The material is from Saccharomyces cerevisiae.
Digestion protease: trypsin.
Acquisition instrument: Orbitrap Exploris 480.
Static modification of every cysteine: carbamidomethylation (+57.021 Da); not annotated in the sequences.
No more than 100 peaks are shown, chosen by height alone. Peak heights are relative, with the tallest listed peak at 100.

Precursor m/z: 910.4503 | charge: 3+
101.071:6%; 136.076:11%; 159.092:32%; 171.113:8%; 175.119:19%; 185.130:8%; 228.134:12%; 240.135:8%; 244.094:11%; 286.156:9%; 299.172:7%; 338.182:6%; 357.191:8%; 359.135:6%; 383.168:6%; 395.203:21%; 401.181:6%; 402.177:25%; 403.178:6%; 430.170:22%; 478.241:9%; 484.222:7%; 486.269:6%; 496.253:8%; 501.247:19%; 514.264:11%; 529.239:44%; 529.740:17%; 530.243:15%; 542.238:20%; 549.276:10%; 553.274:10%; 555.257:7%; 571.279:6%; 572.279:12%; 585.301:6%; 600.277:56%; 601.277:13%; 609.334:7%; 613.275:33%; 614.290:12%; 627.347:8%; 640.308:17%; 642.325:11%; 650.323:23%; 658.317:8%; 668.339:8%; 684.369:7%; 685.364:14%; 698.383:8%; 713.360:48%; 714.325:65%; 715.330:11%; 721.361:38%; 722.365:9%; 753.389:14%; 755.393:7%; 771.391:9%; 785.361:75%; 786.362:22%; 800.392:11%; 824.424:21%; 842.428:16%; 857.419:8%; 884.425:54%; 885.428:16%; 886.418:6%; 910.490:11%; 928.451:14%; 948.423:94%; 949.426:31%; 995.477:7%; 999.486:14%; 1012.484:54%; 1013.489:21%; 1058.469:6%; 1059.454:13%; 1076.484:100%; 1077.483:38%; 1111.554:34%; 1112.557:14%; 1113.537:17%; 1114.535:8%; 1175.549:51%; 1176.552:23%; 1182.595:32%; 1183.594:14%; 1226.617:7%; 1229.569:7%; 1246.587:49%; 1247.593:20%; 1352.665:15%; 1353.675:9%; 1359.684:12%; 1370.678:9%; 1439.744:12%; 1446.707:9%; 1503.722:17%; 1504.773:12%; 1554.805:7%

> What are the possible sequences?
AGDWVAISGAAGGLGSLAVQYATAM[Oxidation]GYR
Certainty: very high

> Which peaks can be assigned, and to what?
y1 175.119
y2 338.182
y3 395.203
y4 542.238
y5 613.275
y6 714.325
y7 785.361
y8 948.423
y9 1076.484
y10 1175.549
y11 1246.587
y12 1359.684
y13 1446.707
y14 1503.722
b3 244.094
b4 430.170
b5 529.239
b6 600.277
b7 713.360
b8 800.392
b9 857.419
b10 928.451
b11 999.486
b13 1113.537
b14 1226.617
b16 1370.678
b18 1554.805
y4-CH4SO 478.241
y5-CH4SO 549.276
y6-CH4SO 650.323
y7-CH4SO 721.361
y8-CH4SO 884.425
y9-CH4SO 1012.484
y9-H2O 1058.469
y9-NH3 1059.454
y10-CH4SO 1111.554
y11-CH4SO 1182.595
y11-NH3 1229.569
b16-H2O 1352.665
a2 101.071
a4 402.177
a5 501.247
a6 572.279
a7 685.364
internal VA 171.113
internal AI 185.130
internal VQ 228.134
internal WV 286.156
internal AVQ 299.172
internal WVA 357.191
internal GDW 359.135
internal DWV 401.181
immonium Y 136.076
immonium W 159.092
a4 13C 403.178
b5 13C 530.243
b6 13C 601.277
y6 13C 715.330
y7-CH4SO 13C 722.365
y7 13C 786.362
y8-CH4SO 13C 885.428
y8 13C 949.426
y9-CH4SO 13C 1013.489
y9 13C 1077.483
y10-CH4SO 13C 1112.557
b13 13C 1114.535
y10 13C 1176.552
y11-CH4SO 13C 1183.594
y11 13C 1247.593
b16-H2O 13C 1353.675

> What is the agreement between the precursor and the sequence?
Against the calculated m/z of 910.4499, the error is +0.4 ppm.